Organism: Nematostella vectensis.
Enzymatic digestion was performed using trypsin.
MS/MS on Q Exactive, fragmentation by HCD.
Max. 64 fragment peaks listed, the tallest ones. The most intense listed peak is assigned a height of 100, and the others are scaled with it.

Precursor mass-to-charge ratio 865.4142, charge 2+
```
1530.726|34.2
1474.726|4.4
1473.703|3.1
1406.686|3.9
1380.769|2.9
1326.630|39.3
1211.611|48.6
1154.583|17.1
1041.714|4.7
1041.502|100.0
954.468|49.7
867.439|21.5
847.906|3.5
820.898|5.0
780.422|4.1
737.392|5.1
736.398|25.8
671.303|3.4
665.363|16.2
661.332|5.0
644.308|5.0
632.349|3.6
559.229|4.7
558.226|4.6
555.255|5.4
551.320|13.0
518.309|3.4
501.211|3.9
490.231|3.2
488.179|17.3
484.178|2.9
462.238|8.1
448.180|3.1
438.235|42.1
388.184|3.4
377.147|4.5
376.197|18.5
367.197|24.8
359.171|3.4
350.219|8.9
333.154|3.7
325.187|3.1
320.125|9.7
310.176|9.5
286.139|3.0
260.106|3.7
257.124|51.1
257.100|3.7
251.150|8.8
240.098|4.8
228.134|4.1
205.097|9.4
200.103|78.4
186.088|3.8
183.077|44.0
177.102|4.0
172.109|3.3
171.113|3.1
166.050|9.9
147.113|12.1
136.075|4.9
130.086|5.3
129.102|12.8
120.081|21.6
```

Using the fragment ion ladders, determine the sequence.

The neutral mass is 1728.814 Da for the 2+ precursor at m/z 865.4142.

The y series goes from the C-terminus, and its starting value is water plus a proton (19.018):
y1 147.113: +128.095 = K
y2 310.176: +163.063 = Y
y3 367.197: +57.021 = G
y4 438.235: +71.038 = A
y5 551.320: +113.085 = L/I
y6 665.363: +114.043 = N
y7 736.398: +71.035 = A
y8 867.439: +131.041 = M
y9 954.468: +87.029 = S
y10 1041.502: +87.034 = S
y11 1154.583: +113.081 = L/I
y12 1211.611: +57.028 = G
y13 1326.630: +115.019 = D
y14 1473.703: +147.073 = F
y15 1530.726: +57.023 = G
Delta mass, final y ion to intact peptide (MH+): 199.10 = maybe A + Q; order not shown

Here is the b series, read from the N-terminus and starting from a proton (1.007):
b2 200.103: +199.096 = maybe A + Q; order not shown
b3 257.124: +57.021 = G

These steps get as far as (199.096 Da)GFDGLSSMANLAGYK, leaving the gaps open. Mass does not tell L from I, so L stands for either.

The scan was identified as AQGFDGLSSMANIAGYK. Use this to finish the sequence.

AQ accounts for the 199.096 gap (calc. 199.096).
The whole peptide comes to 1728.814 Da, against 1728.814 measured.

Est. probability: 99%
Ions assigned:
y1+: 147.11
y2+: 310.18
y3+: 367.20
y4+: 438.24
y5+: 551.32
y6+: 665.36
y7+: 736.40
y8+: 867.44
y9+: 954.47
y10+: 1041.50
y11+: 1154.58
y12+: 1211.61
y13+: 1326.63
y14+: 1473.70
y15+: 1530.73
b2+: 200.10
b3+: 257.12
y1-H2O+: 129.10
y1-NH3+: 130.09
b2-NH3+: 183.08
b3-NH3+: 240.10
b5-H2O+: 501.21
b6-H2O+: 558.23
a2+: 172.11
int(GL): 171.11
int(GF-CO): 177.10
int(QG): 186.09
int(GF): 205.10
int(NI): 228.13
int(DGL): 286.14
int(GFD): 320.13
int(QGF): 333.15
int(GFDG): 377.15
int(QGFD): 448.18
imm(F): 120.08
imm(Y): 136.08